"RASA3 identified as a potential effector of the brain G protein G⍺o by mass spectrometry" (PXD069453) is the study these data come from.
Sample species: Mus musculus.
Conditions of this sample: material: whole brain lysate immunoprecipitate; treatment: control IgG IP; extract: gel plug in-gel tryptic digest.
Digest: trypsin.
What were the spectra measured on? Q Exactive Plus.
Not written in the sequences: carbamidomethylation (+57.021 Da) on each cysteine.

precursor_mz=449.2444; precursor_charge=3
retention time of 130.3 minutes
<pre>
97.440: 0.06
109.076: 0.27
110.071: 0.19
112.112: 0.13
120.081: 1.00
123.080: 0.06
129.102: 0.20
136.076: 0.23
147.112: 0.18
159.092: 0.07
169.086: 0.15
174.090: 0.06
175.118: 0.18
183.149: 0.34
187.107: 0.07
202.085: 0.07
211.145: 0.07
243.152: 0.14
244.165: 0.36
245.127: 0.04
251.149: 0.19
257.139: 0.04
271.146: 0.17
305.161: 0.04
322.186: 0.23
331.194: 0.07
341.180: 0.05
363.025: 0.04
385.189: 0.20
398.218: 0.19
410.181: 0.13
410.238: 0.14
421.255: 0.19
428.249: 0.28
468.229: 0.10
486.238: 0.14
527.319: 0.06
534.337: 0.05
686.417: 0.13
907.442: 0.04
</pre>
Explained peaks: {"147.112": "y_1", "244.165": "y_2", "331.194": "y_3", "428.249": "y_4", "527.319": "y_5", "271.146": "b_2", "385.189": "b_3", "486.238": "b_4", "129.102": "y_1-H2O", "410.238": "y_4-H2O", "468.229": "b_4-H2O", "112.112": "a_1", "243.152": "a_2", "187.107": "internal-SV", "120.081": "imm(F)"}
Peptide: [Delta:H(2)C(2)]-IMNTFSVVPSPK
Certainty: highly likely
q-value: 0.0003 | Precursor neutral mass: 1344.711 Da